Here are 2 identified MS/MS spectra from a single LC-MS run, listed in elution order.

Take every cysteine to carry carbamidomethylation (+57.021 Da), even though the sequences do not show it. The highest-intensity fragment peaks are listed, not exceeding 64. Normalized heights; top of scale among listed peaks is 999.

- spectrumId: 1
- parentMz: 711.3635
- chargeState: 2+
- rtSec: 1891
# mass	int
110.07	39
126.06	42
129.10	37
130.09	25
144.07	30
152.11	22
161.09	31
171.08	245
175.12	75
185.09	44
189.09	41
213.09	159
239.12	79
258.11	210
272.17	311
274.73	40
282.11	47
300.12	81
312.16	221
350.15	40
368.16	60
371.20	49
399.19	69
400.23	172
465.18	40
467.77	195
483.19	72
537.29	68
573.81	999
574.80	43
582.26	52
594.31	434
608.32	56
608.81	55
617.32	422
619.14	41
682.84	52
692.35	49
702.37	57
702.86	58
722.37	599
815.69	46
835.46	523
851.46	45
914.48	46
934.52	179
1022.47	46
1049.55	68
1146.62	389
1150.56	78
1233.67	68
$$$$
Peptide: STSPDVIQGHQPR
Match confidence: 99%
Error: +4.6 ppm
From protein: Ubiquitin-conjugating enzyme E2 J1 (UBE2J1, Q9Y385)
Position in protein: 266-278
Order not fixed by the main ion series: S1-T2
Annotated peaks: 110.07 [Imm-H], 161.09 [a2], 171.08 [b2-H2O], 175.12 [y1], 185.09 [internal-SP], 189.09 [b2], 213.09 [internal-PD], 258.11 [b3-H2O], 272.17 [y2], 282.11 [internal-SPD-H2O], 300.12 [internal-SPD], 312.16 [internal-PDV], 399.19 [internal-SPDV], 400.23 [y3], 467.77 [y8++], 537.29 [y4], 573.81 [y10++], 594.31 [y5], 608.32 [y11-H2O++], 608.81 [y11-NH3++], 617.32 [y11++], 702.37 [p-H2O++], 702.86 [p-H2O++ isotope], 722.37 [y6], 835.46 [y7], 934.52 [y8], 1049.55 [y9], 1146.62 [y10], 1150.56 [b11]

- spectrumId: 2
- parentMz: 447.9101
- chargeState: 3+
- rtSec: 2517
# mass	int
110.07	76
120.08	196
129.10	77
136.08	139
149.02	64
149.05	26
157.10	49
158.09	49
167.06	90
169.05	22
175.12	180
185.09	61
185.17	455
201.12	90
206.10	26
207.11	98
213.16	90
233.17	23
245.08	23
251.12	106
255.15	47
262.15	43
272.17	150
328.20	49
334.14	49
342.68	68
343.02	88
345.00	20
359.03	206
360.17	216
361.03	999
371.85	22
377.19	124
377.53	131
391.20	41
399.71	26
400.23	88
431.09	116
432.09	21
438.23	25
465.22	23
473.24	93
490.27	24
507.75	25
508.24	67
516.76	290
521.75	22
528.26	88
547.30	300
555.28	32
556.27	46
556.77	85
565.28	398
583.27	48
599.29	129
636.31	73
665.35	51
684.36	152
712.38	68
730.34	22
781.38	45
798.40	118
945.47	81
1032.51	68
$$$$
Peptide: VIPSFNHFQPR
Match confidence: 99%
Error: +7.1 ppm
From protein: Chondroitin sulfate synthase 3 (CHSY3, Q70JA7)
Position in protein: 448-458
Order not fixed by the main ion series: V1-I2
Annotated peaks: 110.07 [Imm-H], 120.08 [Imm-F], 157.10 [internal-PS-CO], 158.09 [y1-NH3], 175.12 [y1], 185.09 [internal-PS], 185.17 [a2], 213.16 [b2], 255.15 [y2-NH3], 272.17 [y2], 342.68 [y5++], 377.19 [y9+++], 377.53 [y9+++ isotope], 391.20 [y6-NH3++], 399.71 [y6++], 400.23 [y3], 473.24 [y7++], 507.75 [y8-H2O++], 508.24 [y8-NH3++], 516.76 [y8++], 547.30 [y4], 556.27 [y9-H2O++], 556.77 [y9-NH3++], 565.28 [y9++], 583.27 [internal-PSFNH], 684.36 [y5], 730.34 [internal-PSFNHF], 781.38 [y6-NH3], 798.40 [y6], 945.47 [y7], 1032.51 [y8]

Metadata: Organism: Homo sapiens. Fragmentation was done with HCD.